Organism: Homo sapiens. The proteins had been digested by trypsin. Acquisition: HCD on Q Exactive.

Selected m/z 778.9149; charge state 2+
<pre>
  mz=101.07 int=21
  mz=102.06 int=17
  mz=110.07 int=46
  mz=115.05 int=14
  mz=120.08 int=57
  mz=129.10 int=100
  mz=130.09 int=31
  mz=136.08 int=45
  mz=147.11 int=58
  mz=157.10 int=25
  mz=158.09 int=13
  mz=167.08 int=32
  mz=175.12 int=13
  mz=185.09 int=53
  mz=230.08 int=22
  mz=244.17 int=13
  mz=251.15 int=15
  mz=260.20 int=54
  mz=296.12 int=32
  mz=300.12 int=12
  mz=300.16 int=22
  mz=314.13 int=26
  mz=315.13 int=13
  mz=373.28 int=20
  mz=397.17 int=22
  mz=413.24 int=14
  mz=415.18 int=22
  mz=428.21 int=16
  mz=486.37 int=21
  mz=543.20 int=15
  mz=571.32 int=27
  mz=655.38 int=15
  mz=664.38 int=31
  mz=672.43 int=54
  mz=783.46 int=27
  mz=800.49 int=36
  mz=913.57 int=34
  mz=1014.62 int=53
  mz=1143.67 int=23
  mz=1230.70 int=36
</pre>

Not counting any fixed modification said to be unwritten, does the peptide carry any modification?
No modification to report.

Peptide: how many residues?
Length: 15 residues.

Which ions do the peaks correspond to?
147.11: y1
260.20: y2
373.28: y3
486.37: y4
672.43: y6
800.49: y7
913.57: y8
1014.62: y9
1143.67: y10
1230.70: y11
664.38: y12++
115.05: b2
230.08: b3
543.20: b6
129.10: y1-H2O
130.09: y1-NH3
783.46: y7-NH3
655.38: y12-H2O++
157.10: int PS-CO
167.08: int PS-H2O
185.09: int PS
296.12: int PSE-H2O
300.12: int DPS
300.16: int GEL
314.13: int PSE
315.13: int QGE
413.24: int GELI
415.18: int PSET
428.21: int LQGE
101.07: Imm-Q
102.06: Imm-E

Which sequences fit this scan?
GGDPSETLQGELILK [99%]

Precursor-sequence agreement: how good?
The expected m/z is 778.9120, making the error +3.8 ppm.

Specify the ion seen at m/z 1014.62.
Assignment for m/z 1014.62: y9, i.e. the last 9 residues (TLQGELILK), charge 1+.